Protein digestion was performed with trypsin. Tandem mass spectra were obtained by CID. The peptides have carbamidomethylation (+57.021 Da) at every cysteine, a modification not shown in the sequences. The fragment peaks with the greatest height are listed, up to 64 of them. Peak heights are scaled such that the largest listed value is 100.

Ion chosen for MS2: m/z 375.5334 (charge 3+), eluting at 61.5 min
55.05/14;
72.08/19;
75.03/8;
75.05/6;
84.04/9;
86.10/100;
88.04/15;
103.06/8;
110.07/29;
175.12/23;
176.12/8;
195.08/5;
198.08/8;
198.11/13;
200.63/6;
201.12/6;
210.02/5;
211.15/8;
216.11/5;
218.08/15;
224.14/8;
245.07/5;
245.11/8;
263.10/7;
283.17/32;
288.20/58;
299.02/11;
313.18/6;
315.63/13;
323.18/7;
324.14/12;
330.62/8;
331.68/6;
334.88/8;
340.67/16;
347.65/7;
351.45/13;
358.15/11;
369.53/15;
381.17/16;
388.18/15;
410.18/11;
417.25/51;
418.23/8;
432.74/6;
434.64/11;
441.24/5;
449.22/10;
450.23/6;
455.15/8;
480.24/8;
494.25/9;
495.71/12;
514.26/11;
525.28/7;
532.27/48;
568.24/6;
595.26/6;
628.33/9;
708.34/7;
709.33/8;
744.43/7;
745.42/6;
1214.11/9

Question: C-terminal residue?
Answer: R (arginine).

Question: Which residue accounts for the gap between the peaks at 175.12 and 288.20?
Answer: Here the gap is 113.08, a match for leucine or isoleucine (L/I) with its residue mass of 113.08.

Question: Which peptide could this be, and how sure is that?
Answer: GWHVLDEIR
Est. probability: 99%
Lower-ranked matches: nothing close

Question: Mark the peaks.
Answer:
* 175.12 = y(1)
* 288.20 = y(2)
* 417.25 = y(3)
* 532.27 = y(4)
* 323.18 = y(5) 2+
* 744.43 = y(6)
* 381.17 = b(3)
* 480.24 = b(4)
* 708.34 = b(6)
* 514.26 = y(4)-H2O
* 628.33 = y(5)-NH3
* 525.28 = y(8)-H2O 2+
* 216.11 = a(2)
* 369.53 = prec-H2O 3+
* 324.14 = int(WH)
* 72.08 = immonium V
* 86.10 = immonium L/I
* 110.07 = immonium H

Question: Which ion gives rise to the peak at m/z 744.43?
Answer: m/z 744.43, ion y(6), the last 6 residues (VLDEIR), charge 1+.

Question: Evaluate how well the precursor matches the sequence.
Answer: By calculation the m/z is 375.5331, which means an error of +0.8 ppm.

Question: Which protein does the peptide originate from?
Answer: Aldo/keto reductase (HFX_1006, I3R3B4), residues 261 to 269.